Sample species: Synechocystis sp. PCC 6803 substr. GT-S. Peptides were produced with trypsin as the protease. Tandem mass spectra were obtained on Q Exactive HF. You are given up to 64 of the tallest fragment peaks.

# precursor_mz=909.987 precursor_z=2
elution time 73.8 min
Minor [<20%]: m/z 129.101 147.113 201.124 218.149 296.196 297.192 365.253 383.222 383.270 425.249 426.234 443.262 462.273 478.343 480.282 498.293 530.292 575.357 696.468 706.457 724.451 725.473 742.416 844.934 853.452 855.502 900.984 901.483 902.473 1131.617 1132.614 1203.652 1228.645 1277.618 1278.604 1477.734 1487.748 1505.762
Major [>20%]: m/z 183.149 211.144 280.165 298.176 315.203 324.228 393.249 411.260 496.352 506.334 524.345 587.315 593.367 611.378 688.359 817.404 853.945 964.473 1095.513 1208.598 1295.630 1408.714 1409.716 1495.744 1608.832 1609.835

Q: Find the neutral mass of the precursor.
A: By the relation M = (m/z − 1.00728) × 2, M is 1817.959 Da.

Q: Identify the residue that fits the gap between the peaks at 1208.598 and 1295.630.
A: The spacing comes out at 87.032. That corresponds to serine (S), residue mass 87.032.

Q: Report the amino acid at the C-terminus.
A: Lysine (K).

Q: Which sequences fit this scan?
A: LPISLSLMFETGSQPAK (confidence 0.99)

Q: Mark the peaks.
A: y1 +K 147.113; y2 +A 218.149; y3 +P 315.203; y4 +Q 443.262; y5 +S 530.292; y6 +G 587.315; y7 +T 688.359; y8 +E 817.404; y9 +F 964.473; y10 +M 1095.513; y11 +L 1208.598; y12 +S 1295.630; y13 +L 1408.714; y14 +S 1495.744; y15 +I 1608.832; y16^2 +P 853.452; b2 +LP 211.144; b3 +I 324.228; b4 +S 411.260; b5 +L 524.345; b6 +S 611.378; b8 +LM 855.502; b10 +FE 1131.617; y1-18 129.101; y2-17 201.124; y3-18 297.192; y3-17 298.176; y4-18 425.249; y4-17 426.234; y12-18 1277.618; y12-17 1278.604; y14-18 1477.734; y16-17^2 844.934; b4-18 393.249; b5-18 506.334; b6-18 593.367; b7-18 706.457; b14-17 1487.748; a2 183.149; a5 496.352; p-18^2 900.984; int(PISLS) 498.293; p-18^2 isotope 901.483; b10 isotope 1132.614; y13 isotope 1409.716; y15 isotope 1609.835

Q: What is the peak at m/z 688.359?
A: m/z 688.359, ion y7, the last 7 residues (TGSQPAK), charge 1+.

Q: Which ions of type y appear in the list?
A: y1, y2, y3, y4, y5, y6, y7, y8, y9, y10, y11, y12, y13, y14, y15 and y16.

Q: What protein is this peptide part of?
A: Sll1306 protein (sll1306, P73597), residues 48 to 64.